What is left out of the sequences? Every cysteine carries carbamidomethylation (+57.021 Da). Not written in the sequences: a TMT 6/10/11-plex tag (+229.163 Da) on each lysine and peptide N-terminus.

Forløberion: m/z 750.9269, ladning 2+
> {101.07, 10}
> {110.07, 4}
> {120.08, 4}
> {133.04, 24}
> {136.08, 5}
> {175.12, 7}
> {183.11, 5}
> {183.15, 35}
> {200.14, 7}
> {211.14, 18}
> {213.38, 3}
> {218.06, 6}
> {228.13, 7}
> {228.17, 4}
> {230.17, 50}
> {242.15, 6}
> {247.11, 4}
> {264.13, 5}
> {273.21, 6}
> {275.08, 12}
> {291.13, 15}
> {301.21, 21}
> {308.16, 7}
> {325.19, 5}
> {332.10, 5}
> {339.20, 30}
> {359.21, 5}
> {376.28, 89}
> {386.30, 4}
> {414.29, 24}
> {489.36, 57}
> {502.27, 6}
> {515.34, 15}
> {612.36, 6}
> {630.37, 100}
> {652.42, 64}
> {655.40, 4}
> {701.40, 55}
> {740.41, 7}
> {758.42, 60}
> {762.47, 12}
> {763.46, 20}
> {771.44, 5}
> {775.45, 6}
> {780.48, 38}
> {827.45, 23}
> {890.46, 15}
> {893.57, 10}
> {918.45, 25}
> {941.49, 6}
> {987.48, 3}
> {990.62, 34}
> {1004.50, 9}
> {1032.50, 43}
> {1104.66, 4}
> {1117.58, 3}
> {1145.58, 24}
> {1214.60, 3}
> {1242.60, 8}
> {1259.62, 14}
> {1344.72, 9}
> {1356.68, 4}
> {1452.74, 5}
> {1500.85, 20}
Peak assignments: 175.12 -> y1+ +R, 359.21 -> b1+ +E, 771.44 -> b5+, 1500.85 -> prec+, 230.17 -> intact tag
Leading candidate: EVLAELEALER
Confidence: about even, 55%
Lower-ranked matches: ESFQQLYK - less likely, 5%; anything else - about even, 40%

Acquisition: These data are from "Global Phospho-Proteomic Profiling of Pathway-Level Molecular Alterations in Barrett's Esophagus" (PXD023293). The sample under study is from Homo sapiens. Conditions of this sample: material: esophageal biopsy; multiplexed: Barrett's esophagus, paired adjacent normal and non-Barrett's control biopsies. The protease used was trypsin. Instrument of acquisition: Q Exactive HF-X. Processing: isotope clusters collapsed and converted to charge 1; other peaks left as measured.